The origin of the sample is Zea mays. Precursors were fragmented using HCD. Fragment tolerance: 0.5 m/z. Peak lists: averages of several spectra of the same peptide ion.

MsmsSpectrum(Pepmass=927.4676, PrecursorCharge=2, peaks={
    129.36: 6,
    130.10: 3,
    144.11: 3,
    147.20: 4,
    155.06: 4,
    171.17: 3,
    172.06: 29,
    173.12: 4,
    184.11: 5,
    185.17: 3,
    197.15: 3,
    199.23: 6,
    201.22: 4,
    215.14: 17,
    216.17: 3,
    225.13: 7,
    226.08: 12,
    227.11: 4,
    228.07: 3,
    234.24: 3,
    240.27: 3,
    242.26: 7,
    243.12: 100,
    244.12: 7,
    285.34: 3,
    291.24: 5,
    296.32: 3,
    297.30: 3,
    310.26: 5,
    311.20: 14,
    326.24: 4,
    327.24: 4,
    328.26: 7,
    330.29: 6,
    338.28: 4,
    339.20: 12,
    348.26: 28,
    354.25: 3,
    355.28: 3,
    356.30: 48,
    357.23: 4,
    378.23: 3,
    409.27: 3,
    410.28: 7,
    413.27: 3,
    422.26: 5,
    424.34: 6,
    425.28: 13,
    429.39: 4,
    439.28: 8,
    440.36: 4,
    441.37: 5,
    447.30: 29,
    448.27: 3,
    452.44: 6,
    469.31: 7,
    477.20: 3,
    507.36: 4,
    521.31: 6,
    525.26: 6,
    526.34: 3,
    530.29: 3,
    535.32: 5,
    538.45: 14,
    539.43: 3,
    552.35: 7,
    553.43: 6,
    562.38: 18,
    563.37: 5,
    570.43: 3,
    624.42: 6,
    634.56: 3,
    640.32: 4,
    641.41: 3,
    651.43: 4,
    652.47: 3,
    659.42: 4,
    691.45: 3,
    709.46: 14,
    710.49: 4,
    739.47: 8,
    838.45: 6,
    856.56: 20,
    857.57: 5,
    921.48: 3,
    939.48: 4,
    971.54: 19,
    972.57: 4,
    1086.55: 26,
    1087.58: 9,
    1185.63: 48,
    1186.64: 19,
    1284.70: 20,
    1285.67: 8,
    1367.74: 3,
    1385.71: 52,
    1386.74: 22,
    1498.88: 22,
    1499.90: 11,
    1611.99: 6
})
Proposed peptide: NGALITVVDDFFDVGGSK (99%)
Mods: none; Theoretical neutral mass: 1852.9207 Da; Residues whose order the peaks leave open: N1-G2
Ion assignments: y1+ +K 147.20 | y2+ +S 234.24 | y3+ +G 291.24 | y4+ +G 348.26 | y5+ +V 447.30 | y6+ +D 562.38 | y7+ +F 709.46 | y8+ +F 856.56 | y9+ +D 971.54 | y10+ +D 1086.55 | y11+ +V 1185.63 | y12+ +V 1284.70 | y13+ +T 1385.71 | y14+ +I 1498.88 | y15+ +L 1611.99 | b2+ +NG 172.06 | b3+ +A 243.12 | b4+ +L 356.30 | b5+ +I 469.31 | b6+ +T 570.43 | y1-NH3+ 130.10 | y4-H2O+ 330.29 | y5-H2O+ 429.39 | y7-H2O+ 691.45 | y8-H2O+ 838.45 | y13-H2O+ 1367.74 | b2-NH3+ 155.06 | b3-H2O+ 225.13 | b3-NH3+ 226.08 | b4-H2O+ 338.28 | b4-NH3+ 339.20 | b5-NH3+ 452.44 | b6-H2O+ 552.35 | b7-H2O+ 651.43 | a2+ 144.11 | a3+ 215.14 | a4+ 328.26 | a5+ 441.37 | b4+ isotope 357.23 | y5+ isotope 448.27 | y6+ isotope 563.37 | y7+ isotope 710.49 | y8+ isotope 857.57 | y9+ isotope 972.57 | y10+ isotope 1087.58 | y11+ isotope 1186.64 | y12+ isotope 1285.67 | y13+ isotope 1386.74 | y14+ isotope 1499.90